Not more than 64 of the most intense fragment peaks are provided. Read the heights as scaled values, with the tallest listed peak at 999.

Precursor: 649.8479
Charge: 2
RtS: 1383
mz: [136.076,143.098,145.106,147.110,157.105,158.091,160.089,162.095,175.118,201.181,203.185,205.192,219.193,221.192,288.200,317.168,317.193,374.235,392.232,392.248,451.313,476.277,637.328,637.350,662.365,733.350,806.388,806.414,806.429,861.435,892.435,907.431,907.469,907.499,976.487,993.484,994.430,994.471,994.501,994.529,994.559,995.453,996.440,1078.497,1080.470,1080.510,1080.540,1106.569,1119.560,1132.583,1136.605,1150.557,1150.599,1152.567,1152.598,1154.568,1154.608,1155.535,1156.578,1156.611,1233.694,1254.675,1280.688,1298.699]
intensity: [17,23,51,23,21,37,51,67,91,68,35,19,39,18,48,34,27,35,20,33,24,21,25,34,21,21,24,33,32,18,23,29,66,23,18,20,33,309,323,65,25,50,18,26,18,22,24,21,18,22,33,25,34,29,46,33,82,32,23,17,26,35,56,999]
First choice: [+304.2054]-STGSWSTLR
Match confidence: 90%
Alternatives: none
Modified residues: an iTRAQ 8-plex tag on the N-terminus
Calculated monoisotopic mass: 1297.6933 Da
Mass error: -9.3 ppm
Bond coverage: 6 of 8
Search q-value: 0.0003
Source protein: Complement factor B (CFB, A0ABI7YSR0)
Order not shown by the fragments: G3-S4, S6-T7
Explained peaks: 175.118 y1; 288.200 y2; 476.277 y4; 662.365 y5; 806.414 y7; 907.469 y8; 392.248 b1; 637.350 b4; 158.091 y1-NH3; 892.435 b6-H2O; 993.484 b7-H2O; 1106.569 b8-H2O; 1298.699 prec

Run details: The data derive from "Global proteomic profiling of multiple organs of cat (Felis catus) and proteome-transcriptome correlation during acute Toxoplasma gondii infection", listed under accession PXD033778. The sample under study is from Felis catus. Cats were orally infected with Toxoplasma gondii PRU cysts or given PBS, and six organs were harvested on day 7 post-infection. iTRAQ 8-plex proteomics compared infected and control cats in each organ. Conditions of this sample: time: 7 days post-infection. Cleavage enzyme: trypsin. Run on TripleTOF 5600.